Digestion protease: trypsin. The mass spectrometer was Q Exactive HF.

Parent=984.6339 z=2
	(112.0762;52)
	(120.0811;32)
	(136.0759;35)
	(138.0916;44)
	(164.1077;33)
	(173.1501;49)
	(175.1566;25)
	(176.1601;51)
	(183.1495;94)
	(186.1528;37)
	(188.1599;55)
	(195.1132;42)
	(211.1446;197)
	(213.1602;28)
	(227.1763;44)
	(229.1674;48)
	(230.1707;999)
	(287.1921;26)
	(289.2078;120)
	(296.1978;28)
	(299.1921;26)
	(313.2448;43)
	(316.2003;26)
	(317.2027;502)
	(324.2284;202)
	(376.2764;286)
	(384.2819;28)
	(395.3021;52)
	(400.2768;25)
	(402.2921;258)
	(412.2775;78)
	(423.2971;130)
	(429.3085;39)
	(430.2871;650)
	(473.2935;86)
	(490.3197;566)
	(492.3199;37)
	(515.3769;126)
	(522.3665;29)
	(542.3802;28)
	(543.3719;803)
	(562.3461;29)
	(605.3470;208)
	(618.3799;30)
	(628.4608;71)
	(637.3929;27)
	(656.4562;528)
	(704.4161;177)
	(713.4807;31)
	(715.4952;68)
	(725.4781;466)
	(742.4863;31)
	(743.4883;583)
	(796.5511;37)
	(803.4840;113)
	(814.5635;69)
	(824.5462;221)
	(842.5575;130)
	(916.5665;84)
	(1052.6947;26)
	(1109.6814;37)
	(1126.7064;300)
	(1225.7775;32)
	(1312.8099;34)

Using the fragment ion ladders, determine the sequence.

The neutral mass calculated from the precursor m/z 984.6339 and charge 2+ is 1967.253 Da.

y ladder from the C-terminus, baseline water + proton = 19.018:
y1 376.2764: +357.2586 = K(+229.16)
y2 490.3197: +114.0433 = N
y3 605.3470: +115.0273 = D
y4 704.4161: +99.0691 = V
y5 803.4840: +99.0679 = V
y6 916.5665: +113.0825 = L/I
y8 1126.7064: +210.1399 = a gap that could be L/I + P
y9 1225.7775: +99.0711 = V
y10 1312.8099: +87.0324 = S
Taking the last y ion from MH+ leaves 655.45 = a gap of unknown composition

b ladder as read from the N-terminus, with a proton (1.007) as the base:
b1 317.2027: +316.1954 = S with the terminal +229.16
b2 430.2871: +113.0844 = L/I
b3 543.3719: +113.0848 = L/I
b4 656.4562: +113.0843 = L/I
b5 743.4883: +87.0321 = S
b6 842.5575: +99.0692 = V
b8 1052.6947: +210.1372 = a gap that could be L/I + P

Partial sequence: [TMT6plex]-SLLLSV[210.1372 Da]LVVDNK[TMT6plex]. L stands for leucine or isoleucine, which have the same mass.

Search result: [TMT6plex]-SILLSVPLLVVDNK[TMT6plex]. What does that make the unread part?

PL weighs 210.137, for the gap of 210.1372.
The peptide's calculated mass is 1967.244 Da.

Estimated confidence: secure
Assignments:
230.17,whole tag
543.37,b3
430.29,b2
743.49,b5
490.32,y2
656.46,b4
317.20,b1
725.48,b5-H2O
1126.71,y8
376.28,y1
402.29,a2
824.55,b6-H2O
605.35,y3
324.23,internal PLL
211.14,internal PL
704.42,y4
842.56,b6
423.30,internal VPLL
515.38,a3
289.21,a1
803.48,y5
183.15,internal PL-CO
473.29,y2-NH3
916.57,y6
412.28,b2-H2O
628.46,a4
814.56,a6
715.50,a5
227.18,internal IL
1109.68,y8-NH3
1312.81,y10
1225.78,y9
522.37,internal PLLVV
213.16,internal LV
637.39,internal PLLVVD
1052.69,b8